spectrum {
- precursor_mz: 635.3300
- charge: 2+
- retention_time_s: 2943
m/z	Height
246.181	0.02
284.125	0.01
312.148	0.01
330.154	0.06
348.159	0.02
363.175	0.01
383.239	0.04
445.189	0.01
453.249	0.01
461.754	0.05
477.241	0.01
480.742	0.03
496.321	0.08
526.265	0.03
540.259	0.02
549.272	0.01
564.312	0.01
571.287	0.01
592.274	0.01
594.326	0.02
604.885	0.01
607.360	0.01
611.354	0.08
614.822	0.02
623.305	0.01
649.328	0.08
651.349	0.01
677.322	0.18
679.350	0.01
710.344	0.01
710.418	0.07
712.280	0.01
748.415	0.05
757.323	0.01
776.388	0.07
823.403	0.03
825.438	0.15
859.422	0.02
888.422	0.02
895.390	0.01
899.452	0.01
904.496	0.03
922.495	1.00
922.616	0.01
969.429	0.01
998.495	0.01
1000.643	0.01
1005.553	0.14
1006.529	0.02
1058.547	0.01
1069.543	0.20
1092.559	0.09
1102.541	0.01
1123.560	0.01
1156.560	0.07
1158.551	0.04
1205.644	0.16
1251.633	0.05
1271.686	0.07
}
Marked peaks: y2 at 246.181, b3-H2O at 330.154, b3 at 348.159, y3 at 383.239, y8-NH3(2+) at 453.249, y8(2+) at 461.754, y4 at 496.321, y9-H2O(2+) at 526.265, y5-NH3 at 594.326, y5 at 611.354, PDVDLH internal at 677.322, y6 at 710.418, y7 at 825.438, y8-H2O at 904.496, y8 at 922.495, y9 at 1069.543, b10 at 1123.560, y10 at 1156.560
Candidate peptides:
- ISM[Oxidation]PDVDLHVK: 99%
Mods: oxidation on M3
Precursor mass error: +1.6 ppm
Share of listed intensity explained: 64%
Protein: Neuroblast differentiation-associated protein AHNAK (AHNAK, Q09666)
Position in protein: 697-707
Protein's organism: Homo sapiens
Measured neutral mass: 1268.645 Da

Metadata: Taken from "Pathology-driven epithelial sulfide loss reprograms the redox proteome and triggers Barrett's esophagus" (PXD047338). The sample is from Homo sapiens. Experimental condition: material: esophageal biopsy. The enzyme used for digestion was trypsin. These spectra were measured on timsTOF Pro 2.